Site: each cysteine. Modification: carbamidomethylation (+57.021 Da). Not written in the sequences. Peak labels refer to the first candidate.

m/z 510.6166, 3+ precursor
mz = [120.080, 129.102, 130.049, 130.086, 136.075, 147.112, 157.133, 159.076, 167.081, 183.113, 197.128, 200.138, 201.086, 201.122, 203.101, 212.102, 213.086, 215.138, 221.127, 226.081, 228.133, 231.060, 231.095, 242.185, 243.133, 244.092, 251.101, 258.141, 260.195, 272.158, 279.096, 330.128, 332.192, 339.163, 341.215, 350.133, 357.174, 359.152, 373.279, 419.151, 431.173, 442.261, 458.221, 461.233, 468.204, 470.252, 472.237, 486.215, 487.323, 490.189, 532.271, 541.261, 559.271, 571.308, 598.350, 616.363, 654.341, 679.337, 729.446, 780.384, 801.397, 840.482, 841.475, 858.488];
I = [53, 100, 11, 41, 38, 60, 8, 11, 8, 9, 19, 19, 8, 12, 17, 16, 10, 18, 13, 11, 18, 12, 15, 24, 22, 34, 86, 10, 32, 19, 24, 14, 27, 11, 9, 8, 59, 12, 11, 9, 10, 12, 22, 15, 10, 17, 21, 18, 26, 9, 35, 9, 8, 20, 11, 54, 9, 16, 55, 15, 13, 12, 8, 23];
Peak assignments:
y1-H2O	129.10
y1	147.11
int(LEN)	357.17
y6	729.45
y5	616.36
y1-NH3	130.09
y2	260.20
y4	487.32
b2	242.19
y7	858.49
int(KN(deam)DV)	458.22
b4	472.24
b5	571.31
int(ELEN)	486.22
int(N(deam)DV)	330.13
b7	801.40
int(KN(deam)D)	359.15
y7-H2O	840.48
y3	373.28
int(LEN-H2O)	339.16
y5-H2O	598.35
int(N(deam)DVT)	431.17
b6-H2O	654.34
int(NLI)	341.22
Leading candidate: IKN(deam)DVTELENLIK
P(correct): 0.95
Modifications: deamidation on N3
Molecular formula: C67H116N16O24
Calculated monoisotopic mass: 1528.8348 Da
Precursor error: -4.5 ppm
Share of listed intensity explained: 48%
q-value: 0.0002
Protein match: Swi5-dependent recombination DNA repair protein 1 homolog (Sfr1, Q8BP27)
Residues: 254-266
Taxon: Mus musculus
Precursor neutral mass: 1528.828 Da

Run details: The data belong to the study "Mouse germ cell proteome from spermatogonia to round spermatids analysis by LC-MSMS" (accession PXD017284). The sample derives from Mus musculus. Experimental condition: material: male germ cells; fraction: fraction 1. Peptides were produced with trypsin as the protease. The mass spectrometer used was Q Exactive HF, with HCD as the fragmentation method.